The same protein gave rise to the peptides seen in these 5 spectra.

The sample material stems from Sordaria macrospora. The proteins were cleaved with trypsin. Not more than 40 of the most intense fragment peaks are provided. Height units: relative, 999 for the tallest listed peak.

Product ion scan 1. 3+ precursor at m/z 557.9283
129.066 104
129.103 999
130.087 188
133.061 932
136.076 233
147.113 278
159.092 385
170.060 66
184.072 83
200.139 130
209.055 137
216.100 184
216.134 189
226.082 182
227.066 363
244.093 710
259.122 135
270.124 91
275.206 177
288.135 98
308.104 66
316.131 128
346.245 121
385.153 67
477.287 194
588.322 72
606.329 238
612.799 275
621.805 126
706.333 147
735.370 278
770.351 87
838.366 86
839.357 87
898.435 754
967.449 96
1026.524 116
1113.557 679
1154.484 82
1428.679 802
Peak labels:
m/z 147.113: y1 +K
m/z 275.206: y2 +K
m/z 346.245: y3 +A
m/z 477.287: y4 +M
m/z 606.329: y5 +E
m/z 735.370: y6 +E
m/z 898.435: y7 +Y
m/z 1026.524: y8 +K
m/z 1113.557: y9 +S
m/z 621.805: y10^2 +E
m/z 1428.679: y11 +W
m/z 244.093: b2 +DQ
m/z 129.103: y1-H2O
m/z 130.087: y1-NH3
m/z 588.322: y5-H2O
m/z 612.799: y10-H2O^2
m/z 706.333: y11-NH3^2
m/z 770.351: y12-NH3^2
m/z 226.082: b2-H2O
m/z 227.066: b2-NH3
m/z 216.100: a2
m/z 200.139: AK internal
m/z 216.134: SK internal
m/z 288.135: WE-CO internal
m/z 316.131: WE internal
m/z 136.076: immonium Y
m/z 159.092: immonium W
Likeliest peptide: DQWESKYEEMAKK, confident

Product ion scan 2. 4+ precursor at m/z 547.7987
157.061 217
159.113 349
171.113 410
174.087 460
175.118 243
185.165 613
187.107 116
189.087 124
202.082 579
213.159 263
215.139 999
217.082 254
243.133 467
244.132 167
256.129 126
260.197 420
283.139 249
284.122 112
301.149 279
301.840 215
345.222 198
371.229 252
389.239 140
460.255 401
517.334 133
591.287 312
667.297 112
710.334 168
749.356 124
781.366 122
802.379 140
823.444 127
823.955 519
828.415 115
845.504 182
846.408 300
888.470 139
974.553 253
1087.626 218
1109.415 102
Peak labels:
m/z 260.197: y2 +LK
m/z 389.239: y3 +E
m/z 517.334: y4 +K
m/z 845.504: y7 +TQV
m/z 974.553: y8 +E
m/z 1087.626: y9 +L
m/z 823.444: y14^2
m/z 202.082: b2 +NS
m/z 301.149: b3 +V
m/z 371.229: y3-H2O
m/z 283.139: b3-H2O
m/z 284.122: b3-NH3
m/z 174.087: a2
Likeliest peptide: NSVLESEVDKLETQVKELK, confident

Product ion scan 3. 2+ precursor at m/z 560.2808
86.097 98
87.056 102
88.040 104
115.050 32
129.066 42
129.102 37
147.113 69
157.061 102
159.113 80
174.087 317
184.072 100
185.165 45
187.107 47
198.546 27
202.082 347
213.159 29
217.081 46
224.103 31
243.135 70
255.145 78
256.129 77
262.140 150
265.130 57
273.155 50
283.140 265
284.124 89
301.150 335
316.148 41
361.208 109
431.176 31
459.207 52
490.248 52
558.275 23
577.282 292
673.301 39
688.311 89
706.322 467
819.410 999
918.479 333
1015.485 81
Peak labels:
m/z 147.113: y1 +K
m/z 262.140: y2 +D
m/z 361.208: y3 +V
m/z 490.248: y4 +E
m/z 577.282: y5 +S
m/z 706.322: y6 +E
m/z 819.410: y7 +L
m/z 918.479: y8 +V
m/z 202.082: b2 +NS
m/z 301.150: b3 +V
m/z 129.102: y1-H2O
m/z 688.311: y6-H2O
m/z 184.072: b2-H2O
m/z 283.140: b3-H2O
m/z 284.124: b3-NH3
m/z 87.056: a1
m/z 174.087: a2
m/z 273.155: a3
m/z 159.113: SV-CO internal
m/z 185.165: VL-CO internal
m/z 187.107: SV internal
m/z 213.159: VL internal
m/z 217.081: ES internal
m/z 243.135: LE internal
m/z 316.148: SEV internal
m/z 431.176: SEVD internal
m/z 459.207: LESE internal
m/z 86.097: immonium L/I
m/z 88.040: immonium D
Likeliest peptide: NSVLESEVDK, confident

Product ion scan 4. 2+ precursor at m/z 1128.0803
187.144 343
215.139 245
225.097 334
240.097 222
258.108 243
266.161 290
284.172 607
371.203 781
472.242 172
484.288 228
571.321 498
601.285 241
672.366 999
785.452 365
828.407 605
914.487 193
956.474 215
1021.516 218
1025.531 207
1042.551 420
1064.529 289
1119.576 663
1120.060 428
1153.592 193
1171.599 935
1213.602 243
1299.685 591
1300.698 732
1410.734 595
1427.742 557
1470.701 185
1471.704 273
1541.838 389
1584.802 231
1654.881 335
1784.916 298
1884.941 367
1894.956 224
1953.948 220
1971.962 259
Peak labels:
m/z 284.172: y2 +HK
m/z 371.203: y3 +S
m/z 484.288: y4 +L
m/z 571.321: y5 +S
m/z 672.366: y6 +T
m/z 785.452: y7 +I
m/z 914.487: y8 +E
m/z 1042.551: y9 +Q
m/z 1171.599: y10 +E
m/z 1299.685: y11 +K
m/z 1427.742: y12 +Q
m/z 1654.881: y14 +NL
m/z 215.139: b2 +TL
m/z 472.242: b4 +EQ
m/z 601.285: b5 +E
m/z 828.407: b7 +NL
m/z 956.474: b8 +Q
m/z 1213.602: b10 +KE
m/z 1470.701: b12 +QE
m/z 1884.941: b16
m/z 1971.962: b17 +S
m/z 266.161: y2-H2O
m/z 1025.531: y9-NH3
m/z 1153.592: y10-H2O
m/z 1410.734: y12-NH3
m/z 1894.956: y16-NH3
m/z 1953.948: b17-H2O
m/z 187.144: a2
m/z 1119.576: p-NH3^2
m/z 225.097: SH internal
m/z 240.097: EQ-H2O internal
m/z 258.108: EQ internal
m/z 1300.698: y11 isotope
m/z 1471.704: b12 isotope
Likeliest peptide: TLEQENLQKEQEITSLSHK, confident

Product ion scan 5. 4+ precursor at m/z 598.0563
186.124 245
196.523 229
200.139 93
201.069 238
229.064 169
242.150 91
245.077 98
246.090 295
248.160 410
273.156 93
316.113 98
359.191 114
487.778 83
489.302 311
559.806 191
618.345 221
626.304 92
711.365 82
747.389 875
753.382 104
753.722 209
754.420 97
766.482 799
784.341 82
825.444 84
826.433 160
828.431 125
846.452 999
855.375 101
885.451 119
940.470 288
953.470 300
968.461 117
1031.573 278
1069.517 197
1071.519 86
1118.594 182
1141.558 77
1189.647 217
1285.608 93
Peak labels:
m/z 248.160: y2 +TK
m/z 489.302: y4 +LQ
m/z 618.345: y5 +E
m/z 747.389: y6 +E
m/z 846.452: y7 +V
m/z 487.778: y8^2 +K
m/z 1031.573: y9 +G
m/z 1118.594: y10 +S
m/z 559.806: y10^2
m/z 1189.647: y11 +A
m/z 753.382: y20^3
m/z 246.090: b2 +MN
m/z 885.451: b7
m/z 1071.519: b9 +AD
m/z 359.191: y3-NH3
m/z 828.431: y7-H2O
m/z 229.064: b2-NH3
m/z 626.304: b5-NH3
m/z 186.124: GK internal
m/z 242.150: QL internal
m/z 245.077: DE internal
m/z 273.156: SGK internal
m/z 316.113: EAD internal
m/z 753.722: y20^3 isotope
Likeliest peptide: MNQLRLEADEASGKVEELQTK, confident

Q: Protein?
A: Tropomyosin (SMACR_07536, A0A8S9A0W7).

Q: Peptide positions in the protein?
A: MNQLRLEADEASGKVEELQTK (8-28), TLEQENLQKEQEITSLSHK (31-49), NSVLESEVDK (50-59), NSVLESEVDKLETQVKELK (50-68), DQWESKYEEMAKK (131-143).

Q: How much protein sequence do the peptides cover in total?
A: 72 of its 161 residues (45%).